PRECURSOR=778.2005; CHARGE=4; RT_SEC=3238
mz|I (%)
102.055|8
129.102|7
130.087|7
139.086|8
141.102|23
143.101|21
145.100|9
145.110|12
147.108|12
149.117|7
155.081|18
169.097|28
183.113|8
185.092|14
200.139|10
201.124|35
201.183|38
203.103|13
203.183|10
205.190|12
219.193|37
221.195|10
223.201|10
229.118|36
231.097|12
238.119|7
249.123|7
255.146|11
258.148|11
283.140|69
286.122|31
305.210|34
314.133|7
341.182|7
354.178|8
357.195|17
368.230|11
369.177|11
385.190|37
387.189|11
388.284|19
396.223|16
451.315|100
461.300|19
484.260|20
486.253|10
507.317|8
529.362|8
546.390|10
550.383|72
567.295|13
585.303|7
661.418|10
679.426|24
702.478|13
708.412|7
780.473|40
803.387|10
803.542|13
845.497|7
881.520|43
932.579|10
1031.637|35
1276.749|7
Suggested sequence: VETGVLK[iTRAQ8plex]PGMVVTFAPANITTEVK[iTRAQ8plex]
Estimated confidence: good
PTMs: an iTRAQ 8-plex tag on K7 and an iTRAQ 8-plex tag on K24 | Explained intensity: 57% | Backbone bonds with an ion: 10 of 23 | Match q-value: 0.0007 | Source protein: Elongation factor 1-alpha (EF-1a, F8QMS8) | Protein positions: 254-277 | Observed mass: 3108.773 Da
Interpreted peaks:
m/z 102.06: imm(E)
m/z 201.12: a2
m/z 229.12: b2
m/z 283.14: internal-PAN
m/z 286.12: internal-PGM
m/z 305.21: intact tag
m/z 354.18: internal-APAN
m/z 369.18: b4-H2O
m/z 385.19: internal-PGMV
m/z 387.19: b4
m/z 396.22: internal-PANI
m/z 451.32: y1
m/z 484.26: internal-PGMVV
m/z 486.25: b5
m/z 507.32: b7-H2O²⁺
m/z 550.38: y2
m/z 585.30: internal-PGMVVT
m/z 661.42: y3-H2O
m/z 679.43: y3
m/z 702.48: internal-GVLK[iTRAQ8plex]
m/z 708.41: b11²⁺
m/z 780.47: y4
m/z 881.52: y5
m/z 1031.64: b7

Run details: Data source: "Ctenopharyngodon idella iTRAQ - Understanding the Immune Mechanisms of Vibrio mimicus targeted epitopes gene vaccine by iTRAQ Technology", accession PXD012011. Taxon: Ctenopharyngodon idella. enzyme=trypsin. The measurements were made on Q Exactive.